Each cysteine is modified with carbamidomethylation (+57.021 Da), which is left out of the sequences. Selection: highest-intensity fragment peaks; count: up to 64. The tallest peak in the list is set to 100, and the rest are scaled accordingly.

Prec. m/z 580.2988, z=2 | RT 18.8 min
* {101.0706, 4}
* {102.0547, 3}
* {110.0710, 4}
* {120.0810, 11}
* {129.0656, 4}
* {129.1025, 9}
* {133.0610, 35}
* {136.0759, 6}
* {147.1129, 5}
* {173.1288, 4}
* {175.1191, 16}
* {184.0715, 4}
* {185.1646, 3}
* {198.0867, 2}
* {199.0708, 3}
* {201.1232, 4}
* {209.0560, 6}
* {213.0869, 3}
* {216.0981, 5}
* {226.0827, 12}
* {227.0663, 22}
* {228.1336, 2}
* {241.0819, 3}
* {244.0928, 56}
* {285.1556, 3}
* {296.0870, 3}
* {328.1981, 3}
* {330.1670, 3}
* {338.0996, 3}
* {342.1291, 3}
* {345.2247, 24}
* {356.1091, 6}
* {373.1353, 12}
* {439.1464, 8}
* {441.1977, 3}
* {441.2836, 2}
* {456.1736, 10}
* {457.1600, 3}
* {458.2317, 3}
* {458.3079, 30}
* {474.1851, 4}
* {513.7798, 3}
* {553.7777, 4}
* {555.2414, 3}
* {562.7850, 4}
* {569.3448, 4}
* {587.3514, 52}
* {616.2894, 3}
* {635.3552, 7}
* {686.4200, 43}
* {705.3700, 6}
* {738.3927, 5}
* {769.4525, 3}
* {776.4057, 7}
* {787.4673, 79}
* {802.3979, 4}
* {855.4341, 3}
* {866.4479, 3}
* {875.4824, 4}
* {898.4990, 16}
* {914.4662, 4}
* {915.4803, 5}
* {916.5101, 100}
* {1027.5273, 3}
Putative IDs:
1. DQETVEIGLR: high
Modifications: none | Calculated mass: 1158.5881 Da | Intensity explained: 74% | Bonds covered: 7 of 9 | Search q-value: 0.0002 | Organism: Vibrio cholerae | Measured neutral mass: 1158.583 Da
Annotation: 175.1191 y1, 345.2247 y3, 458.3079 y4, 587.3514 y5, 686.4200 y6, 787.4673 y7, 916.5101 y8, 244.0928 b2, 373.1353 b3, 474.1851 b4, 328.1981 y3-17, 441.2836 y4-17, 569.3448 y5-18, 769.4525 y7-18, 898.4990 y8-18, 513.7798 y9-18^2+, 226.0827 b2-18, 227.0663 b2-17, 356.1091 b3-17, 456.1736 b4-18, 457.1600 b4-17, 555.2414 b5-18, 216.0981 a2, 173.1288 internal-TV-28, 201.1232 internal-TV, 330.1670 internal-ETV, 101.0706 immonium Q, 102.0547 immonium E
Probable co-eluting peptide: GVQVAAMTNLR/2 at m/z 580.32, with 285.1556 b3, 705.3700 y6, 776.4057 y7, 875.4824 y8

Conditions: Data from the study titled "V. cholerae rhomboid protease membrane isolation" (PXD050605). The material is from Vibrio cholerae O1 biovar El Tor str. N16961. Sample conditions: strain: N16961; material: membrane fraction; fraction: gel band 10. Digestion was done with trypsin. The experiment used Orbitrap Fusion Lumos as its mass spectrometer.